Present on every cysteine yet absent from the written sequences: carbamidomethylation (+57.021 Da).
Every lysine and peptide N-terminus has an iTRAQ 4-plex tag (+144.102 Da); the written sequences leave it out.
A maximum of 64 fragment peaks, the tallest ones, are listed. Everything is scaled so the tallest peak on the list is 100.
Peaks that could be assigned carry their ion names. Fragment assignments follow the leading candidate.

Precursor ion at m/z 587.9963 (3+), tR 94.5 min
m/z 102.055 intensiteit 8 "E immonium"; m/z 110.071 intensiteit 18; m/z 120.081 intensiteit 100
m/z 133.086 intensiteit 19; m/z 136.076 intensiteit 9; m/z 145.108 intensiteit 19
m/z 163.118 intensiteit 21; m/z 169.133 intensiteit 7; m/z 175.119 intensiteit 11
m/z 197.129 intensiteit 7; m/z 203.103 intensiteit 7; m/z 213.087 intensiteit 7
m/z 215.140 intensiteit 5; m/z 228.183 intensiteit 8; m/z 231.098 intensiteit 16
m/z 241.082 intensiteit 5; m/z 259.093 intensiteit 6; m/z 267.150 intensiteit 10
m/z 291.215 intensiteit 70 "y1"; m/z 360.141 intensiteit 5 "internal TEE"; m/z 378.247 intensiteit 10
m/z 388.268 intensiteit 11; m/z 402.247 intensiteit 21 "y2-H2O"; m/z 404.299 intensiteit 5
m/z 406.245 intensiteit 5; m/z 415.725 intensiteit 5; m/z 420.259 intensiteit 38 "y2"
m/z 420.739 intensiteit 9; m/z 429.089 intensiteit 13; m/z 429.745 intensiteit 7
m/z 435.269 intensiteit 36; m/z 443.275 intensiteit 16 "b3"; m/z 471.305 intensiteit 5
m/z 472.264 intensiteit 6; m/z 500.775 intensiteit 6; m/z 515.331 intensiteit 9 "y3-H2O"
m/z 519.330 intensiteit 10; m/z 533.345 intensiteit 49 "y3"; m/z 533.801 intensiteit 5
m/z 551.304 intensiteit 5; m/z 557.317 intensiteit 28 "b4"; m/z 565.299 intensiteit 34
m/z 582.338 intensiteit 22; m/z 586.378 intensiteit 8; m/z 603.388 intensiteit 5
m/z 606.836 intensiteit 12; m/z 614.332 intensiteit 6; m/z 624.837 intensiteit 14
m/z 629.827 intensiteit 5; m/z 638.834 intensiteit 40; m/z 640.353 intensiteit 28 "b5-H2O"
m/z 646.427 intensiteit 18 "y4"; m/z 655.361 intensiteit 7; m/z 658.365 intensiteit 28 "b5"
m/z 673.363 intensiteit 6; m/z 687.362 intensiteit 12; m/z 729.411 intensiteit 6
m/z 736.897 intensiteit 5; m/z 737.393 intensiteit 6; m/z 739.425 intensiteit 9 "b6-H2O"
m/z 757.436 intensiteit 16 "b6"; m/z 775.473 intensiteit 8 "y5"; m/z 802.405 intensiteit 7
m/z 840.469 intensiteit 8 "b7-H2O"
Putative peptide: NLANTVTEEILEK (good)
Molecular formula: C71[13C]6H132N18[15N]2O26
Theoretical neutral mass: 1760.9764 Da
Explained intensity: 37%
Bonds covered: 9 of 12
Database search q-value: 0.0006

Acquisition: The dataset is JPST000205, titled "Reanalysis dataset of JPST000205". Taxonomy: Homo sapiens. Conditions of this sample: strain: HCT116; material: cells; health: colorectal cancer; itraq mix: metastatic clone (116, 117) vs non-metastatic parent clone (114, 115). Digestion was done with trypsin. The instrument in this experiment was LTQ Orbitrap Velos.